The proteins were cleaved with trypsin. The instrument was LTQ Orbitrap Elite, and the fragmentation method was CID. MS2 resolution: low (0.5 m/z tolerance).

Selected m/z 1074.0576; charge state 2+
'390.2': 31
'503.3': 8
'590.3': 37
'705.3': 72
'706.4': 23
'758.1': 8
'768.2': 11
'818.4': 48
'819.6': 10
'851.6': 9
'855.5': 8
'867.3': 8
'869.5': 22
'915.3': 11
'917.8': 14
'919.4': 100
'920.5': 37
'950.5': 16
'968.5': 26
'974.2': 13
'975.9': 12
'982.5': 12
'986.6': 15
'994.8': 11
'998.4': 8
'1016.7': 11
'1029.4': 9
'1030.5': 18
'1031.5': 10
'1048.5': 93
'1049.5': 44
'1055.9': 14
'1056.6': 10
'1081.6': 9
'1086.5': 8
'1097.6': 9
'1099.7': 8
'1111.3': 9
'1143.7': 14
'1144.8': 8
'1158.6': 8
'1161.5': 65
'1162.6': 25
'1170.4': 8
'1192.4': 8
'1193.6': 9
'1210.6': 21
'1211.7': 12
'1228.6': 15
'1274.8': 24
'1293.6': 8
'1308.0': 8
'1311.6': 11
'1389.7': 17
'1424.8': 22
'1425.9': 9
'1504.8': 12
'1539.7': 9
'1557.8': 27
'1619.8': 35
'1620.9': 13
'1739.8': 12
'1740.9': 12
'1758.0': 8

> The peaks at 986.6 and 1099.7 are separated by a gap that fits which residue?
Here the gap is 113.1, a match for leucine or isoleucine (L/I) with its residue mass of 113.1.

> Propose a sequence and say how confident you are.
- VTITLDDDLLETLDSLSQR - 99%

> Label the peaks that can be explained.
390.2 → y3
503.3 → y4
590.3 → y5
705.3 → y6
706.4 → y6 iso1
818.4 → y7
819.6 → y7 iso1
855.5 → b8-H2O
919.4 → y8
920.5 → y8 iso1
968.5 → b9-H2O
974.2 → y17++
986.6 → b9
1030.5 → y9-H2O
1048.5 → y9
1049.5 → y9 iso1
1081.6 → b10-H2O
1099.7 → b10
1161.5 → y10
1162.6 → y10 iso1
1210.6 → b11-H2O
1211.7 → b11-H2O iso1
1228.6 → b11
1274.8 → y11
1311.6 → b12-H2O
1389.7 → y12
1424.8 → b13-H2O
1425.9 → b13-H2O iso1
1504.8 → y13
1539.7 → b14-H2O
1557.8 → b14
1619.8 → y14
1620.9 → y14 iso1
1739.8 → b16-H2O
1740.9 → b16-H2O iso1
1758.0 → b16

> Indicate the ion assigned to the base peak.
Peak at m/z 919.4, assigned y8: the last 8 residues (TLDSLSQR), charge 1+.